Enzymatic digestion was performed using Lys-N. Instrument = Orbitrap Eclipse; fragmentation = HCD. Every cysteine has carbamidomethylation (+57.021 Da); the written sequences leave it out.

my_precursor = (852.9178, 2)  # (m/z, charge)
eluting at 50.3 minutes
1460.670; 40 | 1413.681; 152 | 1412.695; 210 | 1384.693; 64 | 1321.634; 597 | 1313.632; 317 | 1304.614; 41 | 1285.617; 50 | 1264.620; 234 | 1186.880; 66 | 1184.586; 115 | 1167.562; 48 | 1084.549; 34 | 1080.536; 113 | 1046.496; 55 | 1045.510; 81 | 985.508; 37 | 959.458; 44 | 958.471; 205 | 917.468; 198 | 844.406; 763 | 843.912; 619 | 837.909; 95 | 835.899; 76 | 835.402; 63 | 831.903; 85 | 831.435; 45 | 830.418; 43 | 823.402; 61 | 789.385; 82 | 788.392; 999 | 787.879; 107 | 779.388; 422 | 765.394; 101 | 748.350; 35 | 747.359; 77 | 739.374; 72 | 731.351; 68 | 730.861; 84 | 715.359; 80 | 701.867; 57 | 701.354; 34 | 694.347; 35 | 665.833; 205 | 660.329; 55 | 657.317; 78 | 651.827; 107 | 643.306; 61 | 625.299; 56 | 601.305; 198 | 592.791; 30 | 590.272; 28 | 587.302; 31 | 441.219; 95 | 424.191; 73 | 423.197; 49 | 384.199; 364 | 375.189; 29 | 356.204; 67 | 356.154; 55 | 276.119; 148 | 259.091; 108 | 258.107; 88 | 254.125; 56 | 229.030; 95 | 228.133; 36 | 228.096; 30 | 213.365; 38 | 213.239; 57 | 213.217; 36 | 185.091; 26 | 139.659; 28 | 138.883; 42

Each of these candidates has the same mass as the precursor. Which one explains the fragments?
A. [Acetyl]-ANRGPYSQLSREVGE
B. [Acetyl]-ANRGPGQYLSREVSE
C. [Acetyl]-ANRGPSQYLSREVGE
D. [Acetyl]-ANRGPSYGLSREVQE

Option D. Looking at matched b and y ions, we get 10 for A, 8 for B, 11 for C and 21 for D.

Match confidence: confident, 99%
Interpreted peaks: 185.091 int. PS | 228.096 b(2) | 228.133 int. VQ | 258.107 y(2)-H2O | 259.091 y(2)-NH3 | 276.119 y(2) | 356.204 a(3) | 375.189 y(3) | 384.199 b(3) | 423.197 b(8)++ | 424.191 b(4)-NH3 | 441.219 b(4) | 592.791 b(11)-NH3++ | 601.305 b(11)++ | 625.299 b(6) | 643.306 y(5)-NH3 | 657.317 b(12)-NH3++ | 660.329 y(5) | 665.833 b(12)++ | 715.359 b(13)++ | 730.861 y(13)-NH3++ | 739.374 y(13)++ | 747.359 y(6) | 779.388 b(14)++ | 787.879 y(14)-NH3++ | 843.912 p-H2O++ | 844.406 p-NH3++ | 917.468 y(8) | 958.471 b(9) | 1045.510 b(10) | 1080.536 y(9) | 1167.562 y(10) | 1184.586 b(11)-NH3 | 1264.620 y(11) | 1304.614 y(12)-NH3 | 1313.632 b(12)-NH3 | 1321.634 y(12) | 1412.695 b(13)-NH3